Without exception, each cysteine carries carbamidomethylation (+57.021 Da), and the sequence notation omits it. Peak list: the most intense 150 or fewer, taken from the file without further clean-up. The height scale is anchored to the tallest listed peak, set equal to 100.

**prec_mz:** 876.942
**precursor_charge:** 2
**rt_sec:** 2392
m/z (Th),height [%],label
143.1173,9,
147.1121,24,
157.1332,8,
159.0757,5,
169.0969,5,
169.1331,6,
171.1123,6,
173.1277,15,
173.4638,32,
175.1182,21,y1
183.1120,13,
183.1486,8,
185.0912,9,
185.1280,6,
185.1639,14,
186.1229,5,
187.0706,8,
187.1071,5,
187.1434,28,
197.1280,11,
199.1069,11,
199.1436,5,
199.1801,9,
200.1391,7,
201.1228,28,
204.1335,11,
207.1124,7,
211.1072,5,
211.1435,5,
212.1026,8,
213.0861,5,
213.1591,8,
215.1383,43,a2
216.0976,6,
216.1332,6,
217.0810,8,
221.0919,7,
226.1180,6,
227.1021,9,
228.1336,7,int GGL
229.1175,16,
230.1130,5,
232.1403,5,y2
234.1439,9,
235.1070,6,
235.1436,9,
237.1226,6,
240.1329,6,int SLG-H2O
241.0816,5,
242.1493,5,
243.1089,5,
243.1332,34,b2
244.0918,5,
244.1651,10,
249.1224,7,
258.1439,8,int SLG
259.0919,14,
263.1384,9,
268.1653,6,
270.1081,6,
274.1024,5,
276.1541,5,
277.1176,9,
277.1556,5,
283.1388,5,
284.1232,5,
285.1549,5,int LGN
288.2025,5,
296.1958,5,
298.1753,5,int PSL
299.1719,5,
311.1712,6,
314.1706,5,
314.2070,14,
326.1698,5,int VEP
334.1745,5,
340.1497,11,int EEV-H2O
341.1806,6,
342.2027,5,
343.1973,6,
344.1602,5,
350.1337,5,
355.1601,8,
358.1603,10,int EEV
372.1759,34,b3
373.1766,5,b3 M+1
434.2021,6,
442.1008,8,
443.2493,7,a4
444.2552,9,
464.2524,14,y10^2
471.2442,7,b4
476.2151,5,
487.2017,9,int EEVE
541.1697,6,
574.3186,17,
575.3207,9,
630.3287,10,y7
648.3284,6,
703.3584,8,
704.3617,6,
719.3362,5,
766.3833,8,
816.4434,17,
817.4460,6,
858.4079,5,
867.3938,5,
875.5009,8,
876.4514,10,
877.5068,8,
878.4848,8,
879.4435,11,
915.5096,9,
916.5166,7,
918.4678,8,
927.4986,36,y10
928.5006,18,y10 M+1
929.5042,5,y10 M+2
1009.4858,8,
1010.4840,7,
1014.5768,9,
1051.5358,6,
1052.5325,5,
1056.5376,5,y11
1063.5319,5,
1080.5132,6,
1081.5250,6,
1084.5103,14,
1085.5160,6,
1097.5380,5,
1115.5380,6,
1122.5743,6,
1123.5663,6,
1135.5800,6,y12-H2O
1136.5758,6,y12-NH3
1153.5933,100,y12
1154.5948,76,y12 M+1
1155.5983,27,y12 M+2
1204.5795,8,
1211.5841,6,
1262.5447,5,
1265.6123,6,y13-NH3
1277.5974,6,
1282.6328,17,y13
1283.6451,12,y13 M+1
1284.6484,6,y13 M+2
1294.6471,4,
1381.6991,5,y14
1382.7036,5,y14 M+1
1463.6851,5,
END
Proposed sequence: IEEVEPEPSLGNGGLGR
Confidence: very strong, 99%
Mods: none
Monoisotopic mass: 1751.8690 Da
Bonds covered: 9 of 16
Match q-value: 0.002
Cleavage: one end was not made by the enzyme
Residues the ladder does not order: I1-E2, P8-L10, G11-L15

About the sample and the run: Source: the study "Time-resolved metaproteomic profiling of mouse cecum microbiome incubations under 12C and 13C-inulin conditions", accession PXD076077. Proteolysis was carried out with trypsin. The measurements used Orbitrap Fusion as the mass spectrometer and HCD for fragmentation.